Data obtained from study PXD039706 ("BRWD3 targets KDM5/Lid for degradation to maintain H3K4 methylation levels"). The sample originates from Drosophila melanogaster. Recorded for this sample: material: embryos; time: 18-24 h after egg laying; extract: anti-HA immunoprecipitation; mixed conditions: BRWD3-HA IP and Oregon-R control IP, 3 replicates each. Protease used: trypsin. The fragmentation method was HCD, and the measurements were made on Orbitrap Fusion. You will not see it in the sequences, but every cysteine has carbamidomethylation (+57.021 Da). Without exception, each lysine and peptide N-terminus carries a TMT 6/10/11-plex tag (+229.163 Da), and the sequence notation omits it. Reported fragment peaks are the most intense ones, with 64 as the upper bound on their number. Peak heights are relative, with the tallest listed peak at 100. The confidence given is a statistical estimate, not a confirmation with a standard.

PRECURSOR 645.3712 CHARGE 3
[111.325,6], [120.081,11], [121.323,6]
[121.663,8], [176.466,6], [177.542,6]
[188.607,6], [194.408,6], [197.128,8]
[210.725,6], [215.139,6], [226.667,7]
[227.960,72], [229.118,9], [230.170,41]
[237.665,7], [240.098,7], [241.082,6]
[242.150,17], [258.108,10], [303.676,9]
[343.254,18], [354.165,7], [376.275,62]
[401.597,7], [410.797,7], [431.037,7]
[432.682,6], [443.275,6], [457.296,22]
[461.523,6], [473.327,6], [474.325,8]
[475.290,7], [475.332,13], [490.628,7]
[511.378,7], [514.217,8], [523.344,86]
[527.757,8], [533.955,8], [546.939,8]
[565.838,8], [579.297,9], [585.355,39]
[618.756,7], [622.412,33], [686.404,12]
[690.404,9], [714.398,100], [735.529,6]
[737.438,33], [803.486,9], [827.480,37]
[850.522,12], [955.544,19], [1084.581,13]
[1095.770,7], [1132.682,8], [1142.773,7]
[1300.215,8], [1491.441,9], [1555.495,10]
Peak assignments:
y1 376.275
y2 523.344
y3 622.412
y4 737.438
y5 850.522
b1 343.254
b2 457.296
b3 585.355
b4 714.398
b5 827.480
b6 955.544
b7 1084.581
a4 686.404
internal LD 229.118
internal QE-H2O 240.098
internal LQ 242.150
internal QE 258.108
imm F 120.081
cleaved tag 230.170
Rank 1: LNQELQELDVFK
Posterior probability: 0.99
Monoisotopic mass: 1933.0926 Da
Error: -0.4 ppm
Bonds covered: 11 of 11
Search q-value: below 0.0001
Organism: Drosophila melanogaster
Order taken from the database: none